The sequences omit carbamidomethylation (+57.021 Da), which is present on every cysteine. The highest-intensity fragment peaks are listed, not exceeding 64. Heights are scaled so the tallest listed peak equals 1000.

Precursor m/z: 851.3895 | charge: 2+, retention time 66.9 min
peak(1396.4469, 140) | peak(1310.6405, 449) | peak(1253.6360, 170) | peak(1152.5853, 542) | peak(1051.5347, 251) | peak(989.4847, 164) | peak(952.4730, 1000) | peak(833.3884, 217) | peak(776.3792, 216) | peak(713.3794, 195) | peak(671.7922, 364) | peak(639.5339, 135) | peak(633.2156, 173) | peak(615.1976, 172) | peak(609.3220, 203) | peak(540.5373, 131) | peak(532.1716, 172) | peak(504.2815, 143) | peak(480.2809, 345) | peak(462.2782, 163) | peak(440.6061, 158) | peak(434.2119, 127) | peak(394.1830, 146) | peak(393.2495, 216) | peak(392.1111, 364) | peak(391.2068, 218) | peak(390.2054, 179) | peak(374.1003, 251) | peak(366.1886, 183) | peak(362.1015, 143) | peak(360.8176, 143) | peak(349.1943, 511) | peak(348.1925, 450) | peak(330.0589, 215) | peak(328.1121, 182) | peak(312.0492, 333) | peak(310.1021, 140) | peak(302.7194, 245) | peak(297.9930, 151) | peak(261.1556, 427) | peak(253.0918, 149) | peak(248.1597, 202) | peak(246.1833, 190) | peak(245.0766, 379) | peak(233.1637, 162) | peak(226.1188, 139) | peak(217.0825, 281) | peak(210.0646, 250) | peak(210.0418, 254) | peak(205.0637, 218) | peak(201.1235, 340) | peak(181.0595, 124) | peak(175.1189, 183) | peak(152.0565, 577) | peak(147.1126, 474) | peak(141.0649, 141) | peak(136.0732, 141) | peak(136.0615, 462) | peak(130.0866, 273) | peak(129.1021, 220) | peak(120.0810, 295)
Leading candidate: DEM[+15.9949]GTTVTNQESFVK
Confidence: firm
Elemental formula: C70H112N18O29S
Backbone bonds with an ion: 11 of 14
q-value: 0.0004
Taxon: Caenorhabditis elegans
Measured neutral mass: 1700.764 Da
Order not shown by the fragments: D1-E2, T8-Q10
Matched peaks: 120.08 immonium F, 129.10 y1-H2O, 130.09 y1-NH3, 147.11 y1, 217.08 a2, 245.08 b2, 246.18 y2, 328.11 b3-CH4SO, 374.10 b3-H2O, 392.11 b3, 393.25 y3, 480.28 y4, 532.17 b5-H2O, 609.32 y5, 633.22 b6-H2O, 952.47 y8, 1051.53 y9, 1152.59 y10, 1253.64 y11

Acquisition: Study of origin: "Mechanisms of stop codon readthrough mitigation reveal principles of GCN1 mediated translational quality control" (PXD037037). Organisms in this study: Caenorhabditis elegans and Homo sapiens. Proteins were subjected to digestion with trypsin. Tandem mass spectra were obtained on Q Exactive HF by means of HCD fragmentation.